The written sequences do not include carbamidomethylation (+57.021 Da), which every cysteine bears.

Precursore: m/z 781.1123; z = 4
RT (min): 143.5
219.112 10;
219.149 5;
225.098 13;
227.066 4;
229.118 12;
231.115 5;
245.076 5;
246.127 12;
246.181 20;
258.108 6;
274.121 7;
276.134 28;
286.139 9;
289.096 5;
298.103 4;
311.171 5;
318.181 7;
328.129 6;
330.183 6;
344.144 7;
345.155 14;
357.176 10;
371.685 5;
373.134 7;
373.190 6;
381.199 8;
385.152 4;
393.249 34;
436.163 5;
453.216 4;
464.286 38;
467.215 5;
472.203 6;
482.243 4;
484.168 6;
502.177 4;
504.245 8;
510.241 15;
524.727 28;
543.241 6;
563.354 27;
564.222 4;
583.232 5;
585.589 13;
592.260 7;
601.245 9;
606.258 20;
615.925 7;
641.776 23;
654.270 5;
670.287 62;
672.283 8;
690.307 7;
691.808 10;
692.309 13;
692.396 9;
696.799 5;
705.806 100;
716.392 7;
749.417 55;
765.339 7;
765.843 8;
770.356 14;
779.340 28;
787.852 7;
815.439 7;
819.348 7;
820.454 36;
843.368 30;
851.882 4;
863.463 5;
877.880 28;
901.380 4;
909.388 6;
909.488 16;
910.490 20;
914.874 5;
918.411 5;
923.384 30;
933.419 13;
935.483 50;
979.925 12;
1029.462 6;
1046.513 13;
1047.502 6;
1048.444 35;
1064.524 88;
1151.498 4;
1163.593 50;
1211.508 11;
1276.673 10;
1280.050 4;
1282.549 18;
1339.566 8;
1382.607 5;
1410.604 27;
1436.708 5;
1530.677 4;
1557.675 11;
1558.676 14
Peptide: SHREPYYDYAGAFQCLVEDAGEVAFVK
Match confidence: confident, 99%
Modifications: only the fixed ones
Formula: C141H201N35O44S
Mass error: -2.8 ppm
Bonds covered: 23 of 26
Measured neutral mass: 3120.420 Da
Peak assignments:
ion	m/z
int AF	219.11
b2	225.10
int ED-H2O	227.07
int VE	229.12
int ED	245.08
int CL-CO	246.13
y2	246.18
int AGE	258.11
int CL	274.12
int FQ	276.13
int GEV	286.14
int QC	289.10
int VAF	318.18
int VED	344.14
int AGEV	357.18
int EDAG	373.13
int CLV	373.19
b3	381.20
y3	393.25
int FQC	436.16
y4	464.29
b7^2	467.22
a4	482.24
b4	510.24
b8^2	524.73
y5	563.35
b9^2	606.26
b15^3	615.93
b10^2	641.78
b11^2	670.29
y6	692.40
b12-H2O^2	696.80
b12^2	705.81
y7	749.42
b6	770.36
b13^2	779.34
y8	820.45
b14^2	843.37
b15-NH3^2	914.87
b15^2	923.38
b7	933.42
y9	935.48
b16^2	979.93
b17^2	1029.46
y10-H2O	1046.51
y10-NH3	1047.50
b8	1048.44
y10	1064.52
b19^2	1151.50
y11	1163.59
b9	1211.51
y12	1276.67
b22^2	1280.05
b10	1282.55
b11	1339.57
a12	1382.61
b12	1410.60
y13	1436.71
b13	1557.68
b13 13C	1558.68

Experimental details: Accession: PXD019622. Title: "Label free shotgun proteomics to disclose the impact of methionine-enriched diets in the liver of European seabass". Organism of origin: Dicentrarchus labrax. Sample conditions: material: liver; time: 85 days of feeding. The sample was digested using trypsin. The mass spectrometer was Q Exactive.